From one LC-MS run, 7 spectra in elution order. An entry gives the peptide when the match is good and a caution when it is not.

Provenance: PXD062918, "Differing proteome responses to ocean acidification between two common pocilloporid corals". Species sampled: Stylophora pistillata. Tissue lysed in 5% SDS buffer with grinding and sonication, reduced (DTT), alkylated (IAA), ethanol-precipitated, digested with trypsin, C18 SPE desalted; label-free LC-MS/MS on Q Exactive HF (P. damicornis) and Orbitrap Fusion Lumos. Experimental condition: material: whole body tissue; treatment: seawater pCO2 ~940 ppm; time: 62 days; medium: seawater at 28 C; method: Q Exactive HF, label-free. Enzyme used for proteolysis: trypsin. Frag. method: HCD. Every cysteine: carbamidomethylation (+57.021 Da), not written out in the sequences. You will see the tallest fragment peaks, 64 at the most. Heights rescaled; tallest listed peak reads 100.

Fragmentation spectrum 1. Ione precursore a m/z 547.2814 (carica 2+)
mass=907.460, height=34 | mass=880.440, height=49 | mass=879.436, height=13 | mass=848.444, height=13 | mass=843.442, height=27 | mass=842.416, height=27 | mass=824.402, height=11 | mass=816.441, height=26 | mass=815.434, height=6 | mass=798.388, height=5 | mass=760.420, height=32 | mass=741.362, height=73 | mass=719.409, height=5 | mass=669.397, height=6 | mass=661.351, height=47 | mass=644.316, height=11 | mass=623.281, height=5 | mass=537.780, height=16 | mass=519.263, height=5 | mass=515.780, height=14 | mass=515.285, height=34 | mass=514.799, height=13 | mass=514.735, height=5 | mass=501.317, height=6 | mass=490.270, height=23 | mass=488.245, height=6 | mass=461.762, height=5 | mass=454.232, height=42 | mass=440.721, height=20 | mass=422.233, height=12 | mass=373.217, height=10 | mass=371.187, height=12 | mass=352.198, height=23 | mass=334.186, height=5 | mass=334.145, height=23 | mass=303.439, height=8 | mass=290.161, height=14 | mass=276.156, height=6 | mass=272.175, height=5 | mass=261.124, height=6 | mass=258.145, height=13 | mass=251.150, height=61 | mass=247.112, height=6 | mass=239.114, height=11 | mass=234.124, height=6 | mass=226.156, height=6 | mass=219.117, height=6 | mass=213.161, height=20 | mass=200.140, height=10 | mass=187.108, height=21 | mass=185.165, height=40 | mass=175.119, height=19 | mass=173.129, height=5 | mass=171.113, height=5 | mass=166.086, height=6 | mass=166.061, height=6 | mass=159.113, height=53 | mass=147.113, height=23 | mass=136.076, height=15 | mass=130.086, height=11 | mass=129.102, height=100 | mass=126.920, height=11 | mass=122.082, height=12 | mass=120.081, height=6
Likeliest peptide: unidentified

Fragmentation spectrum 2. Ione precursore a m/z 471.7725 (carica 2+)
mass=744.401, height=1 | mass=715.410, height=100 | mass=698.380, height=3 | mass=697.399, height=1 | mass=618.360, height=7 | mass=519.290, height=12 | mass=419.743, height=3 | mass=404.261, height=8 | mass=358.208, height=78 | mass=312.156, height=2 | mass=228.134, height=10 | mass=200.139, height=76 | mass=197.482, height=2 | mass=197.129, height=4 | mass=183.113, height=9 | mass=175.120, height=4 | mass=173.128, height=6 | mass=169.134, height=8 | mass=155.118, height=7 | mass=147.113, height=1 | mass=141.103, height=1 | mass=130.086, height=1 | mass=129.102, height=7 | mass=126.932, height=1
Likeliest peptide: no confident match

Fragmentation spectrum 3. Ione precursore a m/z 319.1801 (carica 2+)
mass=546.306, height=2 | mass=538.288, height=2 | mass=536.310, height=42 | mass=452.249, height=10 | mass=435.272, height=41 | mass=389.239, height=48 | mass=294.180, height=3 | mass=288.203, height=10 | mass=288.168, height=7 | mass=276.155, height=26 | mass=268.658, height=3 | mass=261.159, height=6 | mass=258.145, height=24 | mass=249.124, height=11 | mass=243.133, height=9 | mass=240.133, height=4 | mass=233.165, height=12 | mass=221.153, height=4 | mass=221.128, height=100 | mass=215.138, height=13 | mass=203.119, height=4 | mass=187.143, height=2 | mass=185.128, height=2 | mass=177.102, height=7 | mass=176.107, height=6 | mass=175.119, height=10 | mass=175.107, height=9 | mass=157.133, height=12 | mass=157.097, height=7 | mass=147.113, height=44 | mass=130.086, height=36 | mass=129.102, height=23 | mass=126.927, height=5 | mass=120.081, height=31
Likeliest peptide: unidentified

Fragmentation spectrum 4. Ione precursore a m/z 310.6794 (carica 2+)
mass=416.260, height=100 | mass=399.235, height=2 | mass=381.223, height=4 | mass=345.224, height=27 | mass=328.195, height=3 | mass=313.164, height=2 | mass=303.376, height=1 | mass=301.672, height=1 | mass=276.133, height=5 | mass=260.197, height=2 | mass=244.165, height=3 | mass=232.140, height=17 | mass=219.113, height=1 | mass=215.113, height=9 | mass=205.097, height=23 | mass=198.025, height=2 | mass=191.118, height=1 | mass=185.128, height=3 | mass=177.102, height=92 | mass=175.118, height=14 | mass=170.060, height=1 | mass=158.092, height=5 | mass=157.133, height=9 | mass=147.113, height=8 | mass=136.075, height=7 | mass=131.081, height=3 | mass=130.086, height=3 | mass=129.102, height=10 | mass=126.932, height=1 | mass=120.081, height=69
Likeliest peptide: unassigned

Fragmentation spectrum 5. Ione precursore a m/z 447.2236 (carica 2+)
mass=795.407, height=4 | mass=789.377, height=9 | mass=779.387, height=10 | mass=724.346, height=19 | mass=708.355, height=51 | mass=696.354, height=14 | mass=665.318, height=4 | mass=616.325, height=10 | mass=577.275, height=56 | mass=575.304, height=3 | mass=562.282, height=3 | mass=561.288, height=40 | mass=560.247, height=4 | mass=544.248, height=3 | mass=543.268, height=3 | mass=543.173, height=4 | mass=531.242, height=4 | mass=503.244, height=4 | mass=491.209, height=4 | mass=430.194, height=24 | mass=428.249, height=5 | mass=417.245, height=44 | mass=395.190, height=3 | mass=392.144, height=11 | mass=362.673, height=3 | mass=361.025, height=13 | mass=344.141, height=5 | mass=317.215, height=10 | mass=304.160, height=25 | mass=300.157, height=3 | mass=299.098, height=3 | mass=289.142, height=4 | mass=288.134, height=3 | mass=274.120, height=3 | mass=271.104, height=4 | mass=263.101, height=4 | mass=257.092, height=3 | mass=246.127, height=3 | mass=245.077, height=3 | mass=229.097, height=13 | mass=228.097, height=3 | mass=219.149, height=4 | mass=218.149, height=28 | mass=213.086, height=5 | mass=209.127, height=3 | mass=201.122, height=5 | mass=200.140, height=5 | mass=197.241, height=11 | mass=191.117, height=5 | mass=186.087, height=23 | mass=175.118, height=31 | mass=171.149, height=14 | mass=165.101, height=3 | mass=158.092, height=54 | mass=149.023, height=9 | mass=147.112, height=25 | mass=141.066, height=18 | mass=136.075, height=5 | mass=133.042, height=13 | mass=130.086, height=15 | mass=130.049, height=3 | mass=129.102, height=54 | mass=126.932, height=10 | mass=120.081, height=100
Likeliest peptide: NAFDEVAK - fairly high, 95%
Identified fragments:
mass=795.407, height=4 [none] | mass=789.377, height=9 [none] | mass=779.387, height=10 [y7] | mass=724.346, height=19 [none] | mass=708.355, height=51 [y6] | mass=696.354, height=14 [none] | mass=665.318, height=4 [none] | mass=616.325, height=10 [none] | mass=577.275, height=56 [none] | mass=575.304, height=3 [none] | mass=562.282, height=3 [none] | mass=561.288, height=40 [y5] | mass=560.247, height=4 [none] | mass=544.248, height=3 [none] | mass=543.268, height=3 [none] | mass=543.173, height=4 [none] | mass=531.242, height=4 [none] | mass=503.244, height=4 [none] | mass=491.209, height=4 [int FDEV] | mass=430.194, height=24 [none] | mass=428.249, height=5 [y4-H2O] | mass=417.245, height=44 [none] | mass=395.190, height=3 [none] | mass=392.144, height=11 [int FDE] | mass=362.673, height=3 [none] | mass=361.025, height=13 [none] | mass=344.141, height=5 [int DEV] | mass=317.215, height=10 [y3] | mass=304.160, height=25 [none] | mass=300.157, height=3 [int EVA] | mass=299.098, height=3 [none] | mass=289.142, height=4 [none] | mass=288.134, height=3 [none] | mass=274.120, height=3 [none] | mass=271.104, height=4 [none] | mass=263.101, height=4 [int FD] | mass=257.092, height=3 [none] | mass=246.127, height=3 [none] | mass=245.077, height=3 [int DE] | mass=229.097, height=13 [none] | mass=228.097, height=3 [none] | mass=219.149, height=4 [none] | mass=218.149, height=28 [y2] | mass=213.086, height=5 [none] | mass=209.127, height=3 [none] | mass=201.122, height=5 [y2-NH3] | mass=200.140, height=5 [y2-H2O] | mass=197.241, height=11 [none] | mass=191.117, height=5 [none] | mass=186.087, height=23 [b2] | mass=175.118, height=31 [none] | mass=171.149, height=14 [none] | mass=165.101, height=3 [none] | mass=158.092, height=54 [a2] | mass=149.023, height=9 [none] | mass=147.112, height=25 [y1] | mass=141.066, height=18 [none] | mass=136.075, height=5 [none] | mass=133.042, height=13 [none] | mass=130.086, height=15 [y1-NH3] | mass=130.049, height=3 [none] | mass=129.102, height=54 [y1-H2O] | mass=126.932, height=10 [none] | mass=120.081, height=100 [F immonium]

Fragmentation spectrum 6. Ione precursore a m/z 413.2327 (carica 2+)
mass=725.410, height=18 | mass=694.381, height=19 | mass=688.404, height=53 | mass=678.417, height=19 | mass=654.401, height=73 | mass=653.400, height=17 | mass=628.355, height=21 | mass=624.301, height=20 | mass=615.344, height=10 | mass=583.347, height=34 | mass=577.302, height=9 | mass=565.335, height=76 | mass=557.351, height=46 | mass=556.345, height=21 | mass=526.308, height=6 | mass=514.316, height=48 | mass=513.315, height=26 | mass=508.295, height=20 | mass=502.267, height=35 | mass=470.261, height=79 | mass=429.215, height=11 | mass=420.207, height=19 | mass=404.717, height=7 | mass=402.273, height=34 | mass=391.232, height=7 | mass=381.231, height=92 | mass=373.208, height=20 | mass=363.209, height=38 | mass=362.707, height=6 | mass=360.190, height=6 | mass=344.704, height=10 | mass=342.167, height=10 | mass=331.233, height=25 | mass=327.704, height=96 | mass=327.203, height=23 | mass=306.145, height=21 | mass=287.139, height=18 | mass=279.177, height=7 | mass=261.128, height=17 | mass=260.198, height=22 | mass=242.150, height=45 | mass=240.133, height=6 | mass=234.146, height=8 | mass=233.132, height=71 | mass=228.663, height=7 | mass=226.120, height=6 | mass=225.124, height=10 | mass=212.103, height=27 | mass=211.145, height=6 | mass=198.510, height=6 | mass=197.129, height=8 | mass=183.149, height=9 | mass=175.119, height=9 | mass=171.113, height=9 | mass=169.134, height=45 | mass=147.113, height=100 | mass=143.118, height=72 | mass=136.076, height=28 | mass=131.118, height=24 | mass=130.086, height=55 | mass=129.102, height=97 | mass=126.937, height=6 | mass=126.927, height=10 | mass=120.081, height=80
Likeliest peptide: M(ox)LYAAIK - fairly high, 95%
Identified fragments:
mass=725.410, height=18 [none] | mass=694.381, height=19 [none] | mass=688.404, height=53 [none] | mass=678.417, height=19 [y6] | mass=654.401, height=73 [none] | mass=653.400, height=17 [none] | mass=628.355, height=21 [none] | mass=624.301, height=20 [none] | mass=615.344, height=10 [none] | mass=583.347, height=34 [none] | mass=577.302, height=9 [none] | mass=565.335, height=76 [y5] | mass=557.351, height=46 [none] | mass=556.345, height=21 [none] | mass=526.308, height=6 [none] | mass=514.316, height=48 [none] | mass=513.315, height=26 [none] | mass=508.295, height=20 [none] | mass=502.267, height=35 [b5-CH4SO] | mass=470.261, height=79 [none] | mass=429.215, height=11 [none] | mass=420.207, height=19 [none] | mass=404.717, height=7 [precursor-NH3 2+] | mass=402.273, height=34 [y4] | mass=391.232, height=7 [none] | mass=381.231, height=92 [precursor-CH4SO 2+] | mass=373.208, height=20 [none] | mass=363.209, height=38 [none] | mass=362.707, height=6 [none] | mass=360.190, height=6 [b3-CH4SO] | mass=344.704, height=10 [none] | mass=342.167, height=10 [none] | mass=331.233, height=25 [y3] | mass=327.704, height=96 [none] | mass=327.203, height=23 [none] | mass=306.145, height=21 [int YAA] | mass=287.139, height=18 [none] | mass=279.177, height=7 [none] | mass=261.128, height=17 [b2] | mass=260.198, height=22 [y2] | mass=242.150, height=45 [none] | mass=240.133, height=6 [none] | mass=234.146, height=8 [none] | mass=233.132, height=71 [a2] | mass=228.663, height=7 [none] | mass=226.120, height=6 [none] | mass=225.124, height=10 [none] | mass=212.103, height=27 [none] | mass=211.145, height=6 [none] | mass=198.510, height=6 [none] | mass=197.129, height=8 [b2-CH4SO] | mass=183.149, height=9 [none] | mass=175.119, height=9 [none] | mass=171.113, height=9 [none] | mass=169.134, height=45 [none] | mass=147.113, height=100 [y1] | mass=143.118, height=72 [none] | mass=136.076, height=28 [Y immonium] | mass=131.118, height=24 [none] | mass=130.086, height=55 [y1-NH3] | mass=129.102, height=97 [y1-H2O] | mass=126.937, height=6 [none] | mass=126.927, height=10 [none] | mass=120.081, height=80 [none]

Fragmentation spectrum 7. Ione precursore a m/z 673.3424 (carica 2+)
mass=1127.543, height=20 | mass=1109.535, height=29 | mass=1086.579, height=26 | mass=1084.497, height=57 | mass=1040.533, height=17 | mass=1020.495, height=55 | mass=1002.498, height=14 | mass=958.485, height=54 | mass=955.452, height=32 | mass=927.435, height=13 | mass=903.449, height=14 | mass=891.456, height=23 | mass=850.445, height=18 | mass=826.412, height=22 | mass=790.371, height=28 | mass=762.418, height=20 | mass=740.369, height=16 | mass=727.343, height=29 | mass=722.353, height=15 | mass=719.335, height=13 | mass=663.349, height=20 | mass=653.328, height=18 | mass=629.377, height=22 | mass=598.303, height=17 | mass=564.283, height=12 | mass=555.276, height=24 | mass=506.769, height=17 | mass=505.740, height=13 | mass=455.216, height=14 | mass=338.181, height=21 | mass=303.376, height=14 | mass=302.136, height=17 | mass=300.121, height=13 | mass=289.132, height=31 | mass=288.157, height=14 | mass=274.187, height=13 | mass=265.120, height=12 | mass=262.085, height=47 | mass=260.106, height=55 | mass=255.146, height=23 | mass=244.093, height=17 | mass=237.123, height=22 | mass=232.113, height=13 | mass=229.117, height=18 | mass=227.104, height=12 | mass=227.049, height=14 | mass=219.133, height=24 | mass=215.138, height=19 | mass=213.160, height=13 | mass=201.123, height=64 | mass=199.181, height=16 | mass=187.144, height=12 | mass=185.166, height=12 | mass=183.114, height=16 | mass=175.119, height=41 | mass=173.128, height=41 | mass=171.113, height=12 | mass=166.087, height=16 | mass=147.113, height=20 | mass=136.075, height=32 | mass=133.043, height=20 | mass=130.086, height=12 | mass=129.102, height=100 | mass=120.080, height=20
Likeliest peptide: VCKPPGGGSSLSLS - fairly high, 85%
Identified fragments:
mass=1127.543, height=20 [b12] | mass=1109.535, height=29 [b12-H2O] | mass=1086.579, height=26 [y12] | mass=1084.497, height=57 [none] | mass=1040.533, height=17 [none] | mass=1020.495, height=55 [none] | mass=1002.498, height=14 [none] | mass=958.485, height=54 [y11] | mass=955.452, height=32 [none] | mass=927.435, height=13 [b10] | mass=903.449, height=14 [none] | mass=891.456, height=23 [none] | mass=850.445, height=18 [none] | mass=826.412, height=22 [none] | mass=790.371, height=28 [none] | mass=762.418, height=20 [none] | mass=740.369, height=16 [none] | mass=727.343, height=29 [none] | mass=722.353, height=15 [none] | mass=719.335, height=13 [none] | mass=663.349, height=20 [none] | mass=653.328, height=18 [none] | mass=629.377, height=22 [none] | mass=598.303, height=17 [none] | mass=564.283, height=12 [b12 2+] | mass=555.276, height=24 [b12-H2O 2+] | mass=506.769, height=17 [none] | mass=505.740, height=13 [none] | mass=455.216, height=14 [b10-H2O 2+] | mass=338.181, height=21 [none] | mass=303.376, height=14 [none] | mass=302.136, height=17 [none] | mass=300.121, height=13 [none] | mass=289.132, height=31 [none] | mass=288.157, height=14 [y3-H2O] | mass=274.187, height=13 [none] | mass=265.120, height=12 [none] | mass=262.085, height=47 [none] | mass=260.106, height=55 [b2] | mass=255.146, height=23 [none] | mass=244.093, height=17 [none] | mass=237.123, height=22 [none] | mass=232.113, height=13 [a2] | mass=229.117, height=18 [none] | mass=227.104, height=12 [none] | mass=227.049, height=14 [none] | mass=219.133, height=24 [y2] | mass=215.138, height=19 [none] | mass=213.160, height=13 [none] | mass=201.123, height=64 [y2-H2O] | mass=199.181, height=16 [none] | mass=187.144, height=12 [none] | mass=185.166, height=12 [none] | mass=183.114, height=16 [none] | mass=175.119, height=41 [none] | mass=173.128, height=41 [none] | mass=171.113, height=12 [none] | mass=166.087, height=16 [none] | mass=147.113, height=20 [none] | mass=136.075, height=32 [none] | mass=133.043, height=20 [C(cam) immonium] | mass=130.086, height=12 [none] | mass=129.102, height=100 [none] | mass=120.080, height=20 [none]